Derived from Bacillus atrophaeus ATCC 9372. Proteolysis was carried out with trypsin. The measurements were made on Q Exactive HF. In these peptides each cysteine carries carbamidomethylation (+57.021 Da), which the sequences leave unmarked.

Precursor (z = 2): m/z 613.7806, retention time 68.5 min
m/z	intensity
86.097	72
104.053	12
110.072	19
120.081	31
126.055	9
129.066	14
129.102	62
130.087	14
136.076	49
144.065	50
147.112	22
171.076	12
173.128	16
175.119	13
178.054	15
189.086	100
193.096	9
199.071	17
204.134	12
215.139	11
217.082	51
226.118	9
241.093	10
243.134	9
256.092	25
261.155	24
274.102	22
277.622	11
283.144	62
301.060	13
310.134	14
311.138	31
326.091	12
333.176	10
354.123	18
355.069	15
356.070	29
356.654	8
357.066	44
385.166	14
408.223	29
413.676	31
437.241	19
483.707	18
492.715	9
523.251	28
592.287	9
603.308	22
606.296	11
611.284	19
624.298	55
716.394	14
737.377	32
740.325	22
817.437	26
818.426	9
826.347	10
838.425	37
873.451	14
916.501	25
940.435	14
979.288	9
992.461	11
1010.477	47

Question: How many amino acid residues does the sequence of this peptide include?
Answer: The peptide has 11 residues.

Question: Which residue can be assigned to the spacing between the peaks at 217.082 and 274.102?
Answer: The gap comes to 57.020. The residue that fits is glycine (G), residue mass 57.021.

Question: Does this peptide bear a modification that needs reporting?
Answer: No modification to report.

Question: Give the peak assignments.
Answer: 189.086 (a2), 86.097 (L/I immonium), 129.102 (y1-H2O), 624.298 (y5), 217.082 (b2), 1010.477 (y9), 838.425 (y7), 737.377 (y6), 120.081 (F immonium), 408.223 (y3), 523.251 (y4), 256.092 (b3-H2O), 261.155 (y2), 147.112 (y1), 274.102 (b3), 199.071 (b2-H2O), 130.087 (y1-NH3), 215.139 (int(TL)), 992.461 (y9-H2O)

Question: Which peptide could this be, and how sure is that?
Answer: DTGDTLTDFNK - 99%

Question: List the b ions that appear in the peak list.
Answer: b2 and b3.

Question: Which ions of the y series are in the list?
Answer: y1, y2, y3, y4, y5, y6, y7 and y9.